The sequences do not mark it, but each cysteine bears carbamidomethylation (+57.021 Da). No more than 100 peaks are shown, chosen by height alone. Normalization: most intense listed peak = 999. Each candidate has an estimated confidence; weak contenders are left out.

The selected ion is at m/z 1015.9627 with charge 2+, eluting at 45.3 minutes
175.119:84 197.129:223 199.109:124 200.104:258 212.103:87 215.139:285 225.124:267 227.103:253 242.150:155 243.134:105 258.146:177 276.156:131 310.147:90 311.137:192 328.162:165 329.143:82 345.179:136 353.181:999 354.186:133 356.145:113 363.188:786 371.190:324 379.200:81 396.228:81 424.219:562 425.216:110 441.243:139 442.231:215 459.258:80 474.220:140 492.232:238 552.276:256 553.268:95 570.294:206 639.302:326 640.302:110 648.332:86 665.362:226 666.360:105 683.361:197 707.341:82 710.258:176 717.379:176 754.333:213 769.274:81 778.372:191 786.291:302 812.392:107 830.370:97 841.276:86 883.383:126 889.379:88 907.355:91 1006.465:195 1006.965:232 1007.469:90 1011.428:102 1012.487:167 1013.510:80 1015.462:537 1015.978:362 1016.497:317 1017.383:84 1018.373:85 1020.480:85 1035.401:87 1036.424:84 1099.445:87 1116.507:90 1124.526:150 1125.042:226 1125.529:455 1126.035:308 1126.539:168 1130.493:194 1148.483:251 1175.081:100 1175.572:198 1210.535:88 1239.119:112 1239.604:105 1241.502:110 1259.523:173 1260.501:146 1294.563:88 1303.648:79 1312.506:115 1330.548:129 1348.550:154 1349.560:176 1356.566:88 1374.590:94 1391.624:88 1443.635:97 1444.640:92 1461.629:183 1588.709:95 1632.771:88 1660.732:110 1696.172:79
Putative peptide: ELQAQIAELQEDFESEK plus an aluminium ion in place of three protons (+23.958 Da), site not determined
Probability correct: 90%
Protein match: Myosin-10 (MYH10, P35580)
Residues: 1115-1131
Taxon: Homo sapiens
Precursor neutral mass: 2029.911 Da
Peaks accounted for: 276.156 y2, 363.188 y3, 492.232 y4, 639.302 y5, 754.333 y6, 883.383 y7, 1011.428 y8, 1124.526 y9, 1348.550 y11, 1461.629 y12, 1660.732 y14, 243.134 b2, 371.190 b3, 442.231 b4, 570.294 b5, 1020.480 b9, 258.146 y2-H2O, 345.179 y3-H2O, 474.220 y4-H2O, 1259.523 y10-H2O, 1260.501 y10-NH3, 1330.548 y11-H2O, 1443.635 y12-H2O, 225.124 b2-H2O, 353.181 b3-H2O, 424.219 b4-H2O, 552.276 b5-H2O, 553.268 b5-NH3, 665.362 b6-H2O, 1374.590 b12-H2O, 215.139 a2, 200.104 int. QA, 242.150 int. LQ, 328.162 int. QAQ, 441.243 int. LQAQ, 354.186 b3-H2O isotope, 640.302 y5 isotope, 666.360 b6-H2O isotope, 1349.560 y11 isotope, 1444.640 y12-H2O isotope

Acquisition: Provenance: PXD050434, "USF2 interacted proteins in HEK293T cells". The sample was sourced from Homo sapiens. Conditions of this sample: strain: HEK293T; material: cells; genotype: overexpression of GFP-USF2; treatment: GFP-Trap pull-down (bait GFP-USF2); extract: GFP-Trap eluate. Digested with trypsin. The peptide ions were fragmented by HCD; the mass spectrometer was Orbitrap Exploris 240.